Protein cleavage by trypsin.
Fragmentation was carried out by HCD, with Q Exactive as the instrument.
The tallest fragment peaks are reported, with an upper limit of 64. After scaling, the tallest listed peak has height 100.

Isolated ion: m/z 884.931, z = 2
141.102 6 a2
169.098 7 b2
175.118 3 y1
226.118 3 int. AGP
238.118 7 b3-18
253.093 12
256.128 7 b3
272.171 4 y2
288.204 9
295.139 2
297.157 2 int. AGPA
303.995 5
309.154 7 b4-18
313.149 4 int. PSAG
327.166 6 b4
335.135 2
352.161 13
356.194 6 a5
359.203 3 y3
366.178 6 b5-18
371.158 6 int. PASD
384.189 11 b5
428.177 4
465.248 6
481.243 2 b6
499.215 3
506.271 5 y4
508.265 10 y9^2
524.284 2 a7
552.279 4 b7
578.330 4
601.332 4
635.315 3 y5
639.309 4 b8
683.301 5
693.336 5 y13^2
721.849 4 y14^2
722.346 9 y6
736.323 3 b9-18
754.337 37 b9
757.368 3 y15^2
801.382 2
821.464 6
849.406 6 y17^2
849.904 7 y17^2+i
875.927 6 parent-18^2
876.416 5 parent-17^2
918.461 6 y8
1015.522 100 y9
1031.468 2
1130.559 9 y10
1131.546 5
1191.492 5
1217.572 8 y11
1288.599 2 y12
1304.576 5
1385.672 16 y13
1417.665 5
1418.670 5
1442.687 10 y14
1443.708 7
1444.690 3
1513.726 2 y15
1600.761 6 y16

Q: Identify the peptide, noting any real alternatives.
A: APSAGPASDPPVSEFSPR (firm)
Another precursor seems to contribute: DHVLLC(+57.02)EGEDTPDLR (2+), giving b2 253.093, y2 288.204, b3 352.161, b4 465.248, b5 578.330, y5 601.332, y9 1031.468, y10 1191.492, y11 1304.576, y12 1417.665